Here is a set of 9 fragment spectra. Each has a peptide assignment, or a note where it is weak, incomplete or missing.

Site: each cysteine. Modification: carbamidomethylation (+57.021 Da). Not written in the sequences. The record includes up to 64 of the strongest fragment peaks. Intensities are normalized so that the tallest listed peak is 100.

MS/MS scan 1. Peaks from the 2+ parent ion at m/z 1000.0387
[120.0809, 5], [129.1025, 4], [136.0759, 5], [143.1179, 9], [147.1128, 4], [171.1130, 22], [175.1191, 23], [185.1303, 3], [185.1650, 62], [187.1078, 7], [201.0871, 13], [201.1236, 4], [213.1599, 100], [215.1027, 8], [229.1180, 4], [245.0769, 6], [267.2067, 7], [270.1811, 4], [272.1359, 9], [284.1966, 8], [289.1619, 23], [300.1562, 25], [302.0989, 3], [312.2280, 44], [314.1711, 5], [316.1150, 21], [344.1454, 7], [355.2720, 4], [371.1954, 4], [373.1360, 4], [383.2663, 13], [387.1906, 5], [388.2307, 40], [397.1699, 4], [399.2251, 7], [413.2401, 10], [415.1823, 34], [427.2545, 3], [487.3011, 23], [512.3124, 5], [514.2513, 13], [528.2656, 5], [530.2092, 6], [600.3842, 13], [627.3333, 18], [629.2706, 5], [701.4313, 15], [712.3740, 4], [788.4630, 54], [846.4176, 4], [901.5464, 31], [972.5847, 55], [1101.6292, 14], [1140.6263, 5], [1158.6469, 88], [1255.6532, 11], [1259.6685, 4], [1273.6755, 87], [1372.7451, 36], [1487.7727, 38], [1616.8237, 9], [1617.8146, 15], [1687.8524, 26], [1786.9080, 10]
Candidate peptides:
1. VIVAEDVDGEALSTLVVNR	firm, 99%
Annotated peaks:
[120.0809, 5] (?), [129.1025, 4] (?), [136.0759, 5] (?), [143.1179, 9] (int. VA-28), [147.1128, 4] (?), [171.1130, 22] (int. VA), [175.1191, 23] (y1), [185.1303, 3] (int. AL), [185.1650, 62] (a2), [187.1078, 7] (int. DV-28), [201.0871, 13] (int. AE), [201.1236, 4] (int. LS), [213.1599, 100] (b2), [215.1027, 8] (int. DV), [229.1180, 4] (?), [245.0769, 6] (int. ED), [267.2067, 7] (?), [270.1811, 4] (?), [272.1359, 9] (y2-17), [284.1966, 8] (int. IVA), [289.1619, 23] (y2), [300.1562, 25] (int. VAE), [302.0989, 3] (int. DGE), [312.2280, 44] (b3), [314.1711, 5] (int. EAL), [316.1150, 21] (int. AED), [344.1454, 7] (int. EDV), [355.2720, 4] (a4), [371.1954, 4] (int. GEAL), [373.1360, 4] (int. DGEA), [383.2663, 13] (b4), [387.1906, 5] (?), [388.2307, 40] (y3), [397.1699, 4] (?), [399.2251, 7] (?), [413.2401, 10] (int. IVAE), [415.1823, 34] (int. VAED), [427.2545, 3] (?), [487.3011, 23] (y4), [512.3124, 5] (b5), [514.2513, 13] (?), [528.2656, 5] (?), [530.2092, 6] (?), [600.3842, 13] (y5), [627.3333, 18] (b6), [629.2706, 5] (?), [701.4313, 15] (y6), [712.3740, 4] (?), [788.4630, 54] (y7), [846.4176, 4] (?), [901.5464, 31] (y8), [972.5847, 55] (y9), [1101.6292, 14] (y10), [1140.6263, 5] (?), [1158.6469, 88] (y11), [1255.6532, 11] (?), [1259.6685, 4] (?), [1273.6755, 87] (y12), [1372.7451, 36] (y13), [1487.7727, 38] (y14), [1616.8237, 9] (y15), [1617.8146, 15] (y15 M+1), [1687.8524, 26] (y16), [1786.9080, 10] (y17)

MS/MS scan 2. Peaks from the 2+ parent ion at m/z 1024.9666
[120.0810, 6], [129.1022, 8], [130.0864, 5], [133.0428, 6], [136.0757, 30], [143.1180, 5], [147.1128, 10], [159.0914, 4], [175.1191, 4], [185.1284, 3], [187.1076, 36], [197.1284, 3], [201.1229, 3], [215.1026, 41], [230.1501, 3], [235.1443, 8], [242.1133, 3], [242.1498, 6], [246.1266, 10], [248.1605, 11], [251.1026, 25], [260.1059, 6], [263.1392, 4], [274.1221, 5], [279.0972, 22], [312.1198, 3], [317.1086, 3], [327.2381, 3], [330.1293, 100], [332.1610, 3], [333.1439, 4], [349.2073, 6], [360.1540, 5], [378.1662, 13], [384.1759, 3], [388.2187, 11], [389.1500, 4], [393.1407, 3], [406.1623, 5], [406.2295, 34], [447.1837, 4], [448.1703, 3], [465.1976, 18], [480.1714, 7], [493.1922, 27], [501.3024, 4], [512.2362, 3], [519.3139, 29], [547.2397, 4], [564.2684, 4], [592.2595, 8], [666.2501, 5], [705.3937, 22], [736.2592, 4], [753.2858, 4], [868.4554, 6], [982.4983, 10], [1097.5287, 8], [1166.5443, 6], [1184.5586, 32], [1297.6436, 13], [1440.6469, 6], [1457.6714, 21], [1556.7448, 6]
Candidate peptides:
1. DVDYVCISDNYWLGTTK	firm, 99%
Annotated peaks:
[120.0810, 6] (?), [129.1022, 8] (y1-18), [130.0864, 5] (y1-17), [133.0428, 6] (immonium C(cam)), [136.0757, 30] (immonium Y), [143.1180, 5] (?), [147.1128, 10] (y1), [159.0914, 4] (immonium W), [175.1191, 4] (?), [185.1284, 3] (?), [187.1076, 36] (a2), [197.1284, 3] (?), [201.1229, 3] (int. IS), [215.1026, 41] (b2), [230.1501, 3] (y2-18), [235.1443, 8] (int. YV-28), [242.1133, 3] (?), [242.1498, 6] (?), [246.1266, 10] (int. CI-28), [248.1605, 11] (y2), [251.1026, 25] (int. DY-28), [260.1059, 6] (int. VC), [263.1392, 4] (int. YV), [274.1221, 5] (int. CI), [279.0972, 22] (int. DY), [312.1198, 3] (b3-18), [317.1086, 3] (int. SDN), [327.2381, 3] (?), [330.1293, 100] (b3), [332.1610, 3] (?), [333.1439, 4] (?), [349.2073, 6] (y3), [360.1540, 5] (?), [378.1662, 13] (int. VDY), [384.1759, 3] (?), [388.2187, 11] (y4-18), [389.1500, 4] (?), [393.1407, 3] (int. DNY), [406.1623, 5] (?), [406.2295, 34] (y4), [447.1837, 4] (?), [448.1703, 3] (?), [465.1976, 18] (a4), [480.1714, 7] (int. SDNY), [493.1922, 27] (b4), [501.3024, 4] (y5-18), [512.2362, 3] (?), [519.3139, 29] (y5), [547.2397, 4] (?), [564.2684, 4] (a5), [592.2595, 8] (b5), [666.2501, 5] (?), [705.3937, 22] (y6), [736.2592, 4] (?), [753.2858, 4] (?), [868.4554, 6] (y7), [982.4983, 10] (y8), [1097.5287, 8] (y9), [1166.5443, 6] (y10-18), [1184.5586, 32] (y10), [1297.6436, 13] (y11), [1440.6469, 6] (y12-17), [1457.6714, 21] (y12), [1556.7448, 6] (y13)

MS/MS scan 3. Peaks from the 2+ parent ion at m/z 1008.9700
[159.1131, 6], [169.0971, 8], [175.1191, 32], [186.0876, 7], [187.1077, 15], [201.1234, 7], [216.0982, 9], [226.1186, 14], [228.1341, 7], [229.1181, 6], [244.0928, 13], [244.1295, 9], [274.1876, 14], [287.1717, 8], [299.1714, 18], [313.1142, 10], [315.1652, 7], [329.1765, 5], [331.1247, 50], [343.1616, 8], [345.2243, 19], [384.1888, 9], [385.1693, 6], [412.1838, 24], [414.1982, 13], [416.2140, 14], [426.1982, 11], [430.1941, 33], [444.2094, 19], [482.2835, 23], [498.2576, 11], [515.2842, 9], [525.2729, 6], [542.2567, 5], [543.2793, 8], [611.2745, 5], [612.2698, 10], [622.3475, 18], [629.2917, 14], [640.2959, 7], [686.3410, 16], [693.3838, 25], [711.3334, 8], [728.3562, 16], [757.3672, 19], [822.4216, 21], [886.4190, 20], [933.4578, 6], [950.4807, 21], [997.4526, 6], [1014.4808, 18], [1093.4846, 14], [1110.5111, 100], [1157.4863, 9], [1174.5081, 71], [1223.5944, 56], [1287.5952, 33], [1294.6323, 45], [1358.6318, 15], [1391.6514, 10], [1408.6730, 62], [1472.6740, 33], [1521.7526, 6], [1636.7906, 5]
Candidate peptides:
1. VSGADINAICQEAGM(+15.99)HAVR with an M+2 precursor	good, 85%
Annotated peaks:
[159.1131, 6] (a2), [169.0971, 8] (b2-18), [175.1191, 32] (y1), [186.0876, 7] (int. NA), [187.1077, 15] (b2), [201.1234, 7] (int. DI-28), [216.0982, 9] (int. SGA), [226.1186, 14] (b3-18), [228.1341, 7] (int. IN), [229.1181, 6] (int. DI), [244.0928, 13] (int. GAD), [244.1295, 9] (b3), [274.1876, 14] (y2), [287.1717, 8] (a4), [299.1714, 18] (int. INA), [313.1142, 10] (?), [315.1652, 7] (b4), [329.1765, 5] (?), [331.1247, 50] (int. SGAD), [343.1616, 8] (int. DIN), [345.2243, 19] (y3), [384.1888, 9] (?), [385.1693, 6] (?), [412.1838, 24] (b5-18), [414.1982, 13] (int. ADIN), [416.2140, 14] (?), [426.1982, 11] (?), [430.1941, 33] (b5), [444.2094, 19] (?), [482.2835, 23] (y4), [498.2576, 11] (?), [515.2842, 9] (a6), [525.2729, 6] (?), [542.2567, 5] (?), [543.2793, 8] (b6), [611.2745, 5] (?), [612.2698, 10] (?), [622.3475, 18] (?), [629.2917, 14] (?), [640.2959, 7] (b7-17), [686.3410, 16] (y6), [693.3838, 25] (y7-64), [711.3334, 8] (b8-17), [728.3562, 16] (b8), [757.3672, 19] (?), [822.4216, 21] (y8-64), [886.4190, 20] (y8), [933.4578, 6] (?), [950.4807, 21] (y9-64), [997.4526, 6] (y9-17), [1014.4808, 18] (y9), [1093.4846, 14] (?), [1110.5111, 100] (y10-64), [1157.4863, 9] (y10-17), [1174.5081, 71] (y10), [1223.5944, 56] (y11-64), [1287.5952, 33] (y11), [1294.6323, 45] (y12-64), [1358.6318, 15] (y12), [1391.6514, 10] (?), [1408.6730, 62] (y13-64), [1472.6740, 33] (y13), [1521.7526, 6] (y14-64), [1636.7906, 5] (y15-64)

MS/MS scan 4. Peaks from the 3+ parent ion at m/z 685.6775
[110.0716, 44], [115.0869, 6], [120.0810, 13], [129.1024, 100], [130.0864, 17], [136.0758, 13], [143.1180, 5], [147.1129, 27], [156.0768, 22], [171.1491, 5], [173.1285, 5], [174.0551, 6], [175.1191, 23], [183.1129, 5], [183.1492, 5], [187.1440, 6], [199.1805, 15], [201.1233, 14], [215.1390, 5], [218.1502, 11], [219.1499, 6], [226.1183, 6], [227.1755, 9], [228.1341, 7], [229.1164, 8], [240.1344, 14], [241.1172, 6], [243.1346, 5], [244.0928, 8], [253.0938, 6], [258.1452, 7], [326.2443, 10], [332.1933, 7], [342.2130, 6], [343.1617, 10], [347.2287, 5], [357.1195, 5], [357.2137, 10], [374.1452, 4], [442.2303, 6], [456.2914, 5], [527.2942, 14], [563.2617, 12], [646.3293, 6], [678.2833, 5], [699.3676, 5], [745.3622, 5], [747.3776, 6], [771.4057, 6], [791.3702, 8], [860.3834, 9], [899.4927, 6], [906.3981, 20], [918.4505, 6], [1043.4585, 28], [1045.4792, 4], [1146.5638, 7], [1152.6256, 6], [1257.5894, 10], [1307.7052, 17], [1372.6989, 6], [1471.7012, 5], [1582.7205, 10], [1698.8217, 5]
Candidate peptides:
1. KEVVQDVTLHDLDCANAK	firm, 99%
Annotated peaks:
[110.0716, 44] (immonium H), [115.0869, 6] (?), [120.0810, 13] (?), [129.1024, 100] (y1-18), [130.0864, 17] (y1-17), [136.0758, 13] (?), [143.1180, 5] (?), [147.1129, 27] (y1), [156.0768, 22] (?), [171.1491, 5] (?), [173.1285, 5] (?), [174.0551, 6] (?), [175.1191, 23] (?), [183.1129, 5] (?), [183.1492, 5] (?), [187.1440, 6] (?), [199.1805, 15] (?), [201.1233, 14] (y2-17), [215.1390, 5] (?), [218.1502, 11] (y2), [219.1499, 6] (?), [226.1183, 6] (?), [227.1755, 9] (?), [228.1341, 7] (?), [229.1164, 8] (?), [240.1344, 14] (b2-18), [241.1172, 6] (b2-17), [243.1346, 5] (?), [244.0928, 8] (?), [253.0938, 6] (?), [258.1452, 7] (b2), [326.2443, 10] (?), [332.1933, 7] (y3), [342.2130, 6] (?), [343.1617, 10] (int. VQD), [347.2287, 5] (?), [357.1195, 5] (?), [357.2137, 10] (b3), [374.1452, 4] (?), [442.2303, 6] (int. VVQD), [456.2914, 5] (?), [527.2942, 14] (?), [563.2617, 12] (y5), [646.3293, 6] (?), [678.2833, 5] (y6), [699.3676, 5] (b6), [745.3622, 5] (?), [747.3776, 6] (?), [771.4057, 6] (?), [791.3702, 8] (y7), [860.3834, 9] (?), [899.4927, 6] (b8), [906.3981, 20] (y8), [918.4505, 6] (?), [1043.4585, 28] (y9), [1045.4792, 4] (?), [1146.5638, 7] (?), [1152.6256, 6] (?), [1257.5894, 10] (y11), [1307.7052, 17] (?), [1372.6989, 6] (?), [1471.7012, 5] (?), [1582.7205, 10] (y14-17), [1698.8217, 5] (y15)

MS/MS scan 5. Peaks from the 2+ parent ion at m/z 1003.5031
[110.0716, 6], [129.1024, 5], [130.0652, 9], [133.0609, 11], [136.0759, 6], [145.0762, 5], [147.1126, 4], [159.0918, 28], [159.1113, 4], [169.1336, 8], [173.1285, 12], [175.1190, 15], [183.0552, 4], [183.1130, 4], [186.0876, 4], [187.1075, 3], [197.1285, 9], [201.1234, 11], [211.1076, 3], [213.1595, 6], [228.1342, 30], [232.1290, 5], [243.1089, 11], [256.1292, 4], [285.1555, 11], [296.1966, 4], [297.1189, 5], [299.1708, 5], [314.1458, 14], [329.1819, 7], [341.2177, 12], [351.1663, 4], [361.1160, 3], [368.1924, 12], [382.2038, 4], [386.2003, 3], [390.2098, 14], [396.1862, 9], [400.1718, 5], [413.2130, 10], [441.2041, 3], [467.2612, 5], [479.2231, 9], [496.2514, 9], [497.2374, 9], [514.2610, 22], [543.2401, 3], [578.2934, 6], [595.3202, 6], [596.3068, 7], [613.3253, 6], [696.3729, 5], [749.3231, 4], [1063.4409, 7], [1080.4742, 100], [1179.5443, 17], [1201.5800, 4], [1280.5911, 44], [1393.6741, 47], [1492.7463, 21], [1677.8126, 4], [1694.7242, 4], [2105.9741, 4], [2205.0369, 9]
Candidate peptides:
1. TVQNAVITVPAYFN(-17.03)DSQR	fair, 70%
Annotated peaks:
[110.0716, 6] (?), [129.1024, 5] (?), [130.0652, 9] (?), [133.0609, 11] (?), [136.0759, 6] (immonium Y), [145.0762, 5] (?), [147.1126, 4] (?), [159.0918, 28] (?), [159.1113, 4] (?), [169.1336, 8] (int. VP-28), [173.1285, 12] (a2), [175.1190, 15] (y1), [183.0552, 4] (?), [183.1130, 4] (b2-18), [186.0876, 4] (int. NA), [187.1075, 3] (?), [197.1285, 9] (int. VP), [201.1234, 11] (b2), [211.1076, 3] (?), [213.1595, 6] (int. VI), [228.1342, 30] (int. VQ), [232.1290, 5] (?), [243.1089, 11] (int. QN), [256.1292, 4] (?), [285.1555, 11] (int. NAV), [296.1966, 4] (?), [297.1189, 5] (?), [299.1708, 5] (?), [314.1458, 14] (int. QNA), [329.1819, 7] (b3), [341.2177, 12] (?), [351.1663, 4] (?), [361.1160, 3] (?), [368.1924, 12] (?), [382.2038, 4] (?), [386.2003, 3] (?), [390.2098, 14] (y3), [396.1862, 9] (?), [400.1718, 5] (?), [413.2130, 10] (int. VQNA), [441.2041, 3] (?), [467.2612, 5] (?), [479.2231, 9] (?), [496.2514, 9] (b5-18), [497.2374, 9] (b5-17), [514.2610, 22] (b5), [543.2401, 3] (?), [578.2934, 6] (?), [595.3202, 6] (b6-18), [596.3068, 7] (b6-17), [613.3253, 6] (b6), [696.3729, 5] (?), [749.3231, 4] (y6), [1063.4409, 7] (y9-17), [1080.4742, 100] (y9), [1179.5443, 17] (y10), [1201.5800, 4] (?), [1280.5911, 44] (y11), [1393.6741, 47] (y12), [1492.7463, 21] (y13), [1677.8126, 4] (y15), [1694.7242, 4] (?), [2105.9741, 4] (?), [2205.0369, 9] (?)

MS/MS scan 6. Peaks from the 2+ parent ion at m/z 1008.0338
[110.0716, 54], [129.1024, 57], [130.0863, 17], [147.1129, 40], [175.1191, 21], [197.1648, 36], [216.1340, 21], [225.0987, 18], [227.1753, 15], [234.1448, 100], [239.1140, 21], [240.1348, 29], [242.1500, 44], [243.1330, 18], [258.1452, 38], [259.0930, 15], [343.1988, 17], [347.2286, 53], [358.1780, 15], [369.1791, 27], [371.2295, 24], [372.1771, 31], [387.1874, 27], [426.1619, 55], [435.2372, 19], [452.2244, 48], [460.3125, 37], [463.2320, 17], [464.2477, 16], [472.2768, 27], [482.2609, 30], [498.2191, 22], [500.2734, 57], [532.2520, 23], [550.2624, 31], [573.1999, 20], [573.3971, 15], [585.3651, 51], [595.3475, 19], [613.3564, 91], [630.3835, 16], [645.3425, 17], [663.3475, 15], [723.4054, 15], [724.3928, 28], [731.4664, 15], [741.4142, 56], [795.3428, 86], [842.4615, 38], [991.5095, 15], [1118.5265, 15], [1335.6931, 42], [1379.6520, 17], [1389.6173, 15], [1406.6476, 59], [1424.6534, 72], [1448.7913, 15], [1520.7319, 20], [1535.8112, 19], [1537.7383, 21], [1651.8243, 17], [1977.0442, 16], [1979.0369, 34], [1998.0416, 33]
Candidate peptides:
1. QLTHSLGGGTGSGMGTLLISK	tentative, 60%
2. QLTHSLGGGTGSGMGTLLLSK	speculative, 35%
Annotated peaks for the leading candidate:
[110.0716, 54] (immonium H), [129.1024, 57] (y1-18), [130.0863, 17] (y1-17), [147.1129, 40] (y1), [175.1191, 21] (?), [197.1648, 36] (?), [216.1340, 21] (y2-18), [225.0987, 18] (?), [227.1753, 15] (?), [234.1448, 100] (y2), [239.1140, 21] (?), [240.1348, 29] (int. SLG-18), [242.1500, 44] (b2), [243.1330, 18] (?), [258.1452, 38] (int. SLG), [259.0930, 15] (?), [343.1988, 17] (b3), [347.2286, 53] (y3), [358.1780, 15] (?), [369.1791, 27] (?), [371.2295, 24] (?), [372.1771, 31] (?), [387.1874, 27] (?), [426.1619, 55] (?), [435.2372, 19] (?), [452.2244, 48] (?), [460.3125, 37] (y4), [463.2320, 17] (b4-17), [464.2477, 16] (?), [472.2768, 27] (?), [482.2609, 30] (?), [498.2191, 22] (?), [500.2734, 57] (?), [532.2520, 23] (?), [550.2624, 31] (b5-17), [573.1999, 20] (?), [573.3971, 15] (y5), [585.3651, 51] (?), [595.3475, 19] (?), [613.3564, 91] (?), [630.3835, 16] (?), [645.3425, 17] (?), [663.3475, 15] (b6-17), [723.4054, 15] (?), [724.3928, 28] (?), [731.4664, 15] (y7), [741.4142, 56] (?), [795.3428, 86] (?), [842.4615, 38] (?), [991.5095, 15] (?), [1118.5265, 15] (?), [1335.6931, 42] (y15), [1379.6520, 17] (?), [1389.6173, 15] (?), [1406.6476, 59] (?), [1424.6534, 72] (b16-18), [1448.7913, 15] (?), [1520.7319, 20] (?), [1535.8112, 19] (y17), [1537.7383, 21] (b17-18), [1651.8243, 17] (b18-17), [1977.0442, 16] (?), [1979.0369, 34] (?), [1998.0416, 33] (?)

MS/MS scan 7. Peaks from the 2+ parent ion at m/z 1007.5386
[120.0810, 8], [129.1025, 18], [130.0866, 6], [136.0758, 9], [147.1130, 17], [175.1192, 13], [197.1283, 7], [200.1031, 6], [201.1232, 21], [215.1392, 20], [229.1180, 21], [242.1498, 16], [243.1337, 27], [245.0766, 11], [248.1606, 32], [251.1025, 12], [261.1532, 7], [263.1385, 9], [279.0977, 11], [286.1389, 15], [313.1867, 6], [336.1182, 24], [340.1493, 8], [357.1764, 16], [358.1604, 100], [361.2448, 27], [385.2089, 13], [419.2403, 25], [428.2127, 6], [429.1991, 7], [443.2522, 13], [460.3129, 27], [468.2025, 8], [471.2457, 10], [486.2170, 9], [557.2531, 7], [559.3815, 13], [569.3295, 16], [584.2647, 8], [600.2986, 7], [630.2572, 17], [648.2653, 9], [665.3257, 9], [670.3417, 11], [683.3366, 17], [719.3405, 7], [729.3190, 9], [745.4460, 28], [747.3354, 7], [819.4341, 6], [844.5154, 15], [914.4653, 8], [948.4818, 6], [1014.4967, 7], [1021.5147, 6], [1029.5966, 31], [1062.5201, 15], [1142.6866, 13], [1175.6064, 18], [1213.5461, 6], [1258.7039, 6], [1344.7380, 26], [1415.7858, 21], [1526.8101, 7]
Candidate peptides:
1. LEN(+0.98)LQASDLGQVGEVVITK	firm, 98%
Annotated peaks:
[120.0810, 8] (?), [129.1025, 18] (y1-18), [130.0866, 6] (y1-17), [136.0758, 9] (?), [147.1130, 17] (y1), [175.1192, 13] (?), [197.1283, 7] (?), [200.1031, 6] (int. QA), [201.1232, 21] (int. N(+0.98)L-28), [215.1392, 20] (a2), [229.1180, 21] (int. N(+0.98)L), [242.1498, 16] (int. LQ), [243.1337, 27] (b2), [245.0766, 11] (int. EN(+0.98)), [248.1606, 32] (y2), [251.1025, 12] (?), [261.1532, 7] (?), [263.1385, 9] (?), [279.0977, 11] (?), [286.1389, 15] (int. DLG), [313.1867, 6] (int. LQA), [336.1182, 24] (?), [340.1493, 8] (b3-18), [357.1764, 16] (int. N(+0.98)LQ), [358.1604, 100] (b3), [361.2448, 27] (y3), [385.2089, 13] (int. VGEV), [419.2403, 25] (?), [428.2127, 6] (int. N(+0.98)LQA), [429.1991, 7] (?), [443.2522, 13] (a4), [460.3129, 27] (y4), [468.2025, 8] (?), [471.2457, 10] (b4), [486.2170, 9] (int. EN(+0.98)LQ), [557.2531, 7] (?), [559.3815, 13] (y5), [569.3295, 16] (?), [584.2647, 8] (?), [600.2986, 7] (?), [630.2572, 17] (?), [648.2653, 9] (?), [665.3257, 9] (?), [670.3417, 11] (b6), [683.3366, 17] (?), [719.3405, 7] (?), [729.3190, 9] (?), [745.4460, 28] (y7), [747.3354, 7] (?), [819.4341, 6] (?), [844.5154, 15] (y8), [914.4653, 8] (?), [948.4818, 6] (?), [1014.4967, 7] (?), [1021.5147, 6] (?), [1029.5966, 31] (y10), [1062.5201, 15] (?), [1142.6866, 13] (y11), [1175.6064, 18] (?), [1213.5461, 6] (?), [1258.7039, 6] (?), [1344.7380, 26] (y13), [1415.7858, 21] (y14), [1526.8101, 7] (y15-17)

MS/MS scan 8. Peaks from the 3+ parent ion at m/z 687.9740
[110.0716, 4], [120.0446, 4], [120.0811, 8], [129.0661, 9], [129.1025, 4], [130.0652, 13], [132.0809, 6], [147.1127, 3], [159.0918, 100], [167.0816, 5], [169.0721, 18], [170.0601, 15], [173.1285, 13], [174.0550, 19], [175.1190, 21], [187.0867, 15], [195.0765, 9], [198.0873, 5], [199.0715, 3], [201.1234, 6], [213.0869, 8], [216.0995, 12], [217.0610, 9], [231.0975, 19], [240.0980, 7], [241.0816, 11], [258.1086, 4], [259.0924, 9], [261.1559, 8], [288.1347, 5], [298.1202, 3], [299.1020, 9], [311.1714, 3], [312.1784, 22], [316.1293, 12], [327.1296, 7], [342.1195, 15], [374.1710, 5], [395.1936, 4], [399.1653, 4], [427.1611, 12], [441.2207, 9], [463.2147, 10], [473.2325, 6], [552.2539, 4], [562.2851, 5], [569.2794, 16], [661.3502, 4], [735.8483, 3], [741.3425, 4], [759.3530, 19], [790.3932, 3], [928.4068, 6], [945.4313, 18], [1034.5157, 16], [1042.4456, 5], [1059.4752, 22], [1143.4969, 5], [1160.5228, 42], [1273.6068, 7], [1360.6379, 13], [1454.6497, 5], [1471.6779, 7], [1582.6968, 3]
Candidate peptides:
1. EEWEQSITNWW(+3.99)QEHR	good, 90%
Annotated peaks:
[110.0716, 4] (immonium H), [120.0446, 4] (?), [120.0811, 8] (?), [129.0661, 9] (?), [129.1025, 4] (?), [130.0652, 13] (?), [132.0809, 6] (?), [147.1127, 3] (?), [159.0918, 100] (immonium W), [167.0816, 5] (?), [169.0721, 18] (?), [170.0601, 15] (?), [173.1285, 13] (int. SI-28), [174.0550, 19] (?), [175.1190, 21] (y1), [187.0867, 15] (?), [195.0765, 9] (?), [198.0873, 5] (int. QS-18), [199.0715, 3] (?), [201.1234, 6] (int. SI), [213.0869, 8] (?), [216.0995, 12] (int. QS), [217.0610, 9] (?), [231.0975, 19] (a2), [240.0980, 7] (int. EQ-18), [241.0816, 11] (b2-18), [258.1086, 4] (int. EQ), [259.0924, 9] (b2), [261.1559, 8] (?), [288.1347, 5] (int. EW-28), [298.1202, 3] (int. EW-18), [299.1020, 9] (?), [311.1714, 3] (?), [312.1784, 22] (y2), [316.1293, 12] (int. EW), [327.1296, 7] (?), [342.1195, 15] (?), [374.1710, 5] (?), [395.1936, 4] (?), [399.1653, 4] (?), [427.1611, 12] (b3-18), [441.2207, 9] (y3), [463.2147, 10] (?), [473.2325, 6] (?), [552.2539, 4] (y4-17), [562.2851, 5] (?), [569.2794, 16] (y4), [661.3502, 4] (?), [735.8483, 3] (y11-18(2+)), [741.3425, 4] (y5-18), [759.3530, 19] (y5), [790.3932, 3] (?), [928.4068, 6] (y6-17), [945.4313, 18] (y6), [1034.5157, 16] (?), [1042.4456, 5] (y7-17), [1059.4752, 22] (y7), [1143.4969, 5] (y8-17), [1160.5228, 42] (y8), [1273.6068, 7] (y9), [1360.6379, 13] (y10), [1454.6497, 5] (?), [1471.6779, 7] (y11-17), [1582.6968, 3] (?)

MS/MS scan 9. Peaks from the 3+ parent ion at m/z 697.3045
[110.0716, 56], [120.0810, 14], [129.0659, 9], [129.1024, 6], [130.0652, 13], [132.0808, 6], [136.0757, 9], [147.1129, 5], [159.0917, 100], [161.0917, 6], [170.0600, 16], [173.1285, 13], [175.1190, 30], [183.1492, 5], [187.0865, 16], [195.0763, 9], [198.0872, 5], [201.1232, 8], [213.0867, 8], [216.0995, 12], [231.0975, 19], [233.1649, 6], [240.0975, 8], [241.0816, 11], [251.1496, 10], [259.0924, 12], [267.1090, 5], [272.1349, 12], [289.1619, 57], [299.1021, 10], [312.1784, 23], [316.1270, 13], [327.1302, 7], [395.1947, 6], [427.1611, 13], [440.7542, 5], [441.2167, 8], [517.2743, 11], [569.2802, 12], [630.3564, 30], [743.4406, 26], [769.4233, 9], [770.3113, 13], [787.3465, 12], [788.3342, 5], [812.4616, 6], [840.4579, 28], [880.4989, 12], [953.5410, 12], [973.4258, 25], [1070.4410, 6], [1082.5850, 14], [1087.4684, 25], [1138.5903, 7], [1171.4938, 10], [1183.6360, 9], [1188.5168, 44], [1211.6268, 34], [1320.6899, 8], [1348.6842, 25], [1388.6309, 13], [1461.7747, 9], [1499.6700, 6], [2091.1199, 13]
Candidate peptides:
1. EEWEQSITNWW(+31.99)QEHR	good, 90%
Annotated peaks:
[110.0716, 56] (immonium H), [120.0810, 14] (?), [129.0659, 9] (?), [129.1024, 6] (?), [130.0652, 13] (?), [132.0808, 6] (?), [136.0757, 9] (?), [147.1129, 5] (?), [159.0917, 100] (immonium W), [161.0917, 6] (?), [170.0600, 16] (?), [173.1285, 13] (int. SI-28), [175.1190, 30] (y1), [183.1492, 5] (?), [187.0865, 16] (?), [195.0763, 9] (?), [198.0872, 5] (int. QS-18), [201.1232, 8] (int. SI), [213.0867, 8] (?), [216.0995, 12] (int. QS), [231.0975, 19] (a2), [233.1649, 6] (?), [240.0975, 8] (?), [241.0816, 11] (b2-18), [251.1496, 10] (?), [259.0924, 12] (b2), [267.1090, 5] (int. EH), [272.1349, 12] (?), [289.1619, 57] (?), [299.1021, 10] (?), [312.1784, 23] (y2), [316.1270, 13] (int. EW), [327.1302, 7] (?), [395.1947, 6] (?), [427.1611, 13] (b3-18), [440.7542, 5] (?), [441.2167, 8] (y3), [517.2743, 11] (?), [569.2802, 12] (y4), [630.3564, 30] (?), [743.4406, 26] (?), [769.4233, 9] (?), [770.3113, 13] (?), [787.3465, 12] (y5), [788.3342, 5] (?), [812.4616, 6] (?), [840.4579, 28] (?), [880.4989, 12] (?), [953.5410, 12] (?), [973.4258, 25] (y6), [1070.4410, 6] (y7-17), [1082.5850, 14] (?), [1087.4684, 25] (y7), [1138.5903, 7] (?), [1171.4938, 10] (y8-17), [1183.6360, 9] (?), [1188.5168, 44] (y8), [1211.6268, 34] (?), [1320.6899, 8] (?), [1348.6842, 25] (?), [1388.6309, 13] (y10), [1461.7747, 9] (?), [1499.6700, 6] (y11-17), [2091.1199, 13] (?)

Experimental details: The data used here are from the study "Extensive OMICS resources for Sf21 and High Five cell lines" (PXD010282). The study's record names Spodoptera frugiperda and Trichoplusia ni. Digestion enzyme: trypsin. Multiply charged fragments may be listed at their singly charged m/z, since the data were charge-deconvoluted.